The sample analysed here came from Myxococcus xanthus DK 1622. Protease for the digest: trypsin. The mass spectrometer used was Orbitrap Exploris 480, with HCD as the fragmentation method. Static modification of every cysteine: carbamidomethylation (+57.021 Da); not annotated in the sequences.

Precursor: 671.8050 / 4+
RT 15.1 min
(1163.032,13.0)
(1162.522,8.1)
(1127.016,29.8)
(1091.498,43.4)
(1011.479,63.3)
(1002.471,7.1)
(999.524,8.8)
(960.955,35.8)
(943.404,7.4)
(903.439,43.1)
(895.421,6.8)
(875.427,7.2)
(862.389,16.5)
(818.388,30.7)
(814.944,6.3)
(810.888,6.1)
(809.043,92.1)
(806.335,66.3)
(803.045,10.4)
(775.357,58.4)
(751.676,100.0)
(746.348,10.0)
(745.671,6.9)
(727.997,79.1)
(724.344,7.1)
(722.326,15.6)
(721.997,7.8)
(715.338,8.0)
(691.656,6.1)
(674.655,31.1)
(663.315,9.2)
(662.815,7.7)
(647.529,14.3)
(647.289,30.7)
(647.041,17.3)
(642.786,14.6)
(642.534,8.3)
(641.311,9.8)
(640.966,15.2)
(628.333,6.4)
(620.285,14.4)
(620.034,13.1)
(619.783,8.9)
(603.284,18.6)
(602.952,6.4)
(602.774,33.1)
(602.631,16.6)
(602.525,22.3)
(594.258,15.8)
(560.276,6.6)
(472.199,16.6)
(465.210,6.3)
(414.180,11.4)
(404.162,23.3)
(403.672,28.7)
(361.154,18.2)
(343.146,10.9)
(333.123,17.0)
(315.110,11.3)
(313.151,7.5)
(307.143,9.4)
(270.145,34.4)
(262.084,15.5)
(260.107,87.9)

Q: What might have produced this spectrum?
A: VCTAACTDGLTQLRGHHPDESACK (secure)

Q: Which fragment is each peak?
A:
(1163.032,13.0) [y21++ isotope]
(1162.522,8.1) [y21++]
(1127.016,29.8) [y20++]
(1091.498,43.4) [y19++]
(1011.479,63.3) [y18++]
(1002.471,7.1) [y18-H2O++]
(999.524,8.8) [?]
(960.955,35.8) [y17++]
(943.404,7.4) [y8]
(903.439,43.1) [y16++]
(895.421,6.8) [?]
(875.427,7.2) [?]
(862.389,16.5) [y23+++]
(818.388,30.7) [y14++]
(814.944,6.3) [?]
(810.888,6.1) [?]
(809.043,92.1) [y22+++]
(806.335,66.3) [y7]
(803.045,10.4) [?]
(775.357,58.4) [y21+++]
(751.676,100.0) [y20+++]
(746.348,10.0) [?]
(745.671,6.9) [?]
(727.997,79.1) [y19+++]
(724.344,7.1) [?]
(722.326,15.6) [?]
(721.997,7.8) [?]
(715.338,8.0) [?]
(691.656,6.1) [?]
(674.655,31.1) [y18+++]
(663.315,9.2) [?]
(662.815,7.7) [?]
(647.529,14.3) [?]
(647.289,30.7) [y11++]
(647.041,17.3) [y23++++]
(642.786,14.6) [?]
(642.534,8.3) [?]
(641.311,9.8) [?]
(640.966,15.2) [y17+++]
(628.333,6.4) [?]
(620.285,14.4) [?]
(620.034,13.1) [?]
(619.783,8.9) [?]
(603.284,18.6) [?]
(602.952,6.4) [?]
(602.774,33.1) [?]
(602.631,16.6) [y16+++]
(602.525,22.3) [?]
(594.258,15.8) [y5]
(560.276,6.6) [?]
(472.199,16.6) [y8++]
(465.210,6.3) [y4]
(414.180,11.4) [b4-H2O]
(404.162,23.3) [int CTAA]
(403.672,28.7) [y7++]
(361.154,18.2) [b3]
(343.146,10.9) [b3-H2O]
(333.123,17.0) [int CTA]
(315.110,11.3) [int CTA-H2O]
(313.151,7.5) [?]
(307.143,9.4) [y2]
(270.145,34.4) [?]
(262.084,15.5) [int CT]
(260.107,87.9) [b2]